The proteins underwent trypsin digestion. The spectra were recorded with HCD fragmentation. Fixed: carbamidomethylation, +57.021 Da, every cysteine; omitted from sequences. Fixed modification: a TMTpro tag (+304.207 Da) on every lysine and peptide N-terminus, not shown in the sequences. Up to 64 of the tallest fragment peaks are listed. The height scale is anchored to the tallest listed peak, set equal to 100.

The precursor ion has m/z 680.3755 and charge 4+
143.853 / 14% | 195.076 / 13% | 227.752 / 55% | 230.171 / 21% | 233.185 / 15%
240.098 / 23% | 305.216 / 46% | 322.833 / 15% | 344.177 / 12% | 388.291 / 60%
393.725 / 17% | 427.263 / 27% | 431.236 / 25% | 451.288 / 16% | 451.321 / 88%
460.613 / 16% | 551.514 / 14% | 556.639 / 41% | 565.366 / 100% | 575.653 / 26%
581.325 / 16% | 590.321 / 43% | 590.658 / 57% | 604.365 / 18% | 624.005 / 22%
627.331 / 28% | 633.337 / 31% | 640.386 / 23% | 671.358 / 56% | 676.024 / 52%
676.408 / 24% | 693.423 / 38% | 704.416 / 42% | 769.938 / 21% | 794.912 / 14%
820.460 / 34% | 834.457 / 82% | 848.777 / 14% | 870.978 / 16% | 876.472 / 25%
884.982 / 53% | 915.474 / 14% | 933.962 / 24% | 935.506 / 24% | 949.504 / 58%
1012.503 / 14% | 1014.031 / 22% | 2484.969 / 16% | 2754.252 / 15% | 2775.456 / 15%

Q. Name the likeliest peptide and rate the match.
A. RKQEEQMETEQQNK
How sure: confident

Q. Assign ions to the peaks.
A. intact tag (305.216) | b(5)+++ (427.263) | y(1)+ (451.321) | b(8)+++ (556.639) | y(2)+ (565.366) | b(9)+++ (590.321) | b(9)+++ isotope (590.658) | b(10)+++ (633.337) | b(5)++ (640.386) | b(11)+++ (676.024) | y(3)+ (693.423) | b(6)++ (704.416) | b(7)++ (769.938) | b(8)++ (834.457) | b(9)-NH3++ (876.472) | b(9)++ (884.982) | b(10)++ (949.504)

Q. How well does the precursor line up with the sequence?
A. Since the calculated m/z is 680.3720, the error works out to +5.2 ppm.